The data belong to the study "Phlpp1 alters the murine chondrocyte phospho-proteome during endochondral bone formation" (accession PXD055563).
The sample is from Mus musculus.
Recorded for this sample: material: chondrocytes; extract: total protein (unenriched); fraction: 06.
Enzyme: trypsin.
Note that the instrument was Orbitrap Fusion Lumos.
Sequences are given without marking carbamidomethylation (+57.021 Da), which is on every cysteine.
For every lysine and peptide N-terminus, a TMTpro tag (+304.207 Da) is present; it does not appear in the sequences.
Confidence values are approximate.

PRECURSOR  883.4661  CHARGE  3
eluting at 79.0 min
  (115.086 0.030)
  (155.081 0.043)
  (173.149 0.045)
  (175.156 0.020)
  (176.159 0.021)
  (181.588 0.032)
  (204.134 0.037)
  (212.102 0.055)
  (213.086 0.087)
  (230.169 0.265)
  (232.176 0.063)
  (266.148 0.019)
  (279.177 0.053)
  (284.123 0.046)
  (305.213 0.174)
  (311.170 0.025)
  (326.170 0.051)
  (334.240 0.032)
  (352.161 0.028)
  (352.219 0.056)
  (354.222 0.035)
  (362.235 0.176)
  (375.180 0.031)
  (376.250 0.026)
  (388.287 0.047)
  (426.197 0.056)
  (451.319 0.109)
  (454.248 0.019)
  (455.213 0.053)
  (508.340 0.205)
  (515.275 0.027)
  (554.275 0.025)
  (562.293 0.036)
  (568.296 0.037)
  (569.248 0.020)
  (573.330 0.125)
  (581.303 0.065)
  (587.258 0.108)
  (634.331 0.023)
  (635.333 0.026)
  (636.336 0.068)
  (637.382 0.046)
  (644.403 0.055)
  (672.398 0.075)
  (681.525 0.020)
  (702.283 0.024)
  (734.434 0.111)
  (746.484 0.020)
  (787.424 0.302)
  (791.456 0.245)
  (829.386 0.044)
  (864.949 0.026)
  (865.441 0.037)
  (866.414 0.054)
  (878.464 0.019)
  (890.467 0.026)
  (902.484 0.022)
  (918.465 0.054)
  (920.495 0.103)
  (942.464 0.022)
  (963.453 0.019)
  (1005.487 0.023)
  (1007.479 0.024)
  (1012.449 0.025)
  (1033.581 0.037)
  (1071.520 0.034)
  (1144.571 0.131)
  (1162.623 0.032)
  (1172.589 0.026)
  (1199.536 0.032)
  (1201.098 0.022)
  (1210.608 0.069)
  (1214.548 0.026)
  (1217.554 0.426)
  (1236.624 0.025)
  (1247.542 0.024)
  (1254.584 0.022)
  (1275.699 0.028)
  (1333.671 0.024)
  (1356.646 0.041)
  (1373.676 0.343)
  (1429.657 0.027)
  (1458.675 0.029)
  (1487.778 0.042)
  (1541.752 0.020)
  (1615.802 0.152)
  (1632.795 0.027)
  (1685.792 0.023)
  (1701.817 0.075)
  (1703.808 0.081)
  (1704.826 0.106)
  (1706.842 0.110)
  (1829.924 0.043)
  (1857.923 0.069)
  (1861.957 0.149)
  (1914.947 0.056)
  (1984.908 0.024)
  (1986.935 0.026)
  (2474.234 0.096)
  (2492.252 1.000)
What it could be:
  GPNVDMSRPDIEIEGPEGK: 99%
PTMs: only the fixed ones
Molecular formula: C101[13C]14H188N26[15N]4O38S
Matched intensity: 46%
Protein match: AHNAK nucleoprotein (Ahnak, E9Q616)
Organism: Mus musculus
Measured neutral mass: 2647.376 Da
Fragment ions: 1373.676 (b10), 787.424 (b5), 791.456 (y5), 508.340 (y2), 362.235 (b1), 305.213 (tag ion), 1615.802 (b12), 1861.957 (y14), 1144.571 (b8-NH3), 573.330 (b3), 734.434 (y4), 451.319 (y1), 920.495 (y6), 672.398 (b4), 1857.923 (b14), 581.303 (b8++), 1914.947 (b15), 426.197 (PNVD internal), 644.403 (a4), 918.465 (b6), 455.213 (PDIE internal), 326.170 (PDI internal), 284.123 (EGP internal), 637.382 (y3), 1829.924 (a14), 1487.778 (y11), 1356.646 (b10-NH3), 568.296 (PDIEI internal), 1033.581 (y7), 1162.623 (y8), 334.240 (a1), 375.180 (MSR internal), 1275.699 (y9), 864.949 (b13++), 890.467 (a6), 311.170 (PNV internal), 1005.487 (b7), 902.484 (y6-H2O)